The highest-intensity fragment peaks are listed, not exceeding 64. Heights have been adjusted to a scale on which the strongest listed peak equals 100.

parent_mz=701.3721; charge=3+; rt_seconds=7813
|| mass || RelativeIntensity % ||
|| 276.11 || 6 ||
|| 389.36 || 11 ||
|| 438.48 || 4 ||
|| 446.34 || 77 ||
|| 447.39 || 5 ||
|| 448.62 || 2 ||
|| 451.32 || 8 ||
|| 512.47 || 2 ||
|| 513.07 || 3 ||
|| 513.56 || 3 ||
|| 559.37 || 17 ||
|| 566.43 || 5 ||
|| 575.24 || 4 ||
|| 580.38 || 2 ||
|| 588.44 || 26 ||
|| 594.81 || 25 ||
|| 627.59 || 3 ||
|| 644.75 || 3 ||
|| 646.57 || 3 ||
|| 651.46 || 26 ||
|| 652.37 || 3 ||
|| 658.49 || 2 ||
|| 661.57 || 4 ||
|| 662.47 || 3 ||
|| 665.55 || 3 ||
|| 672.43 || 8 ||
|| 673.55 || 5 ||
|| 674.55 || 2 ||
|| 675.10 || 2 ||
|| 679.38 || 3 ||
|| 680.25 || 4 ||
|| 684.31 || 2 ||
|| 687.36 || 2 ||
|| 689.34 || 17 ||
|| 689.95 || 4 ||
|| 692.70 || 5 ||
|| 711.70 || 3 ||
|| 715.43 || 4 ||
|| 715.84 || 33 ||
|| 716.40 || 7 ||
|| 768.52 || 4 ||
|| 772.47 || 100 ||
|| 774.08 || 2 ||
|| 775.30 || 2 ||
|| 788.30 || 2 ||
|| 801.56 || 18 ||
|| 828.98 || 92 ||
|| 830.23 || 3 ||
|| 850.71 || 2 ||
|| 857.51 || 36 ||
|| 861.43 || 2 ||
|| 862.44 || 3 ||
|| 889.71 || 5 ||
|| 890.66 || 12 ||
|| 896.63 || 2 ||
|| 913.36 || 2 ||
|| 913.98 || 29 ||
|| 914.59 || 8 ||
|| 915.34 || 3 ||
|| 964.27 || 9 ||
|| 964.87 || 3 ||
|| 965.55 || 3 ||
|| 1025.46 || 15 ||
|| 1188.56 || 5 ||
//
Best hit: [TMTpro]-FEGEEEYLEILGITR, firm
Modified residues: a TMTpro tag on the N-terminus | Elemental formula: C89[13C]7H149N19[15N]2O31 | Error: +1.9 ppm | Matched intensity: 73% | Source protein: Limbic system-associated membrane protein (Lsamp, Q8BLK3) | Species: Mus musculus | Termini: one end was not made by the enzyme
Identified fragments:
y2	276.11
y3	389.36
y4	446.34
y5	559.37
y6	672.43
y7	801.56
y8	914.59
b6	1025.46
b7	1188.56
b8 2+	651.46
b9 2+	715.84
b10 2+	772.47
b11 2+	828.98
b12 2+	857.51
b13 2+	913.98
b14 2+	964.27
b7 2+ or y10-H2O 2+	594.81
y4 13C	447.39

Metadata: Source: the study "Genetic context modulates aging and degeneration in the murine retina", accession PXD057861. This sample is of Mus musculus origin. The digesting enzyme was trypsin. These are CID spectra acquired on Orbitrap Eclipse. Fragment masses are of low resolution, good to about 0.5 m/z.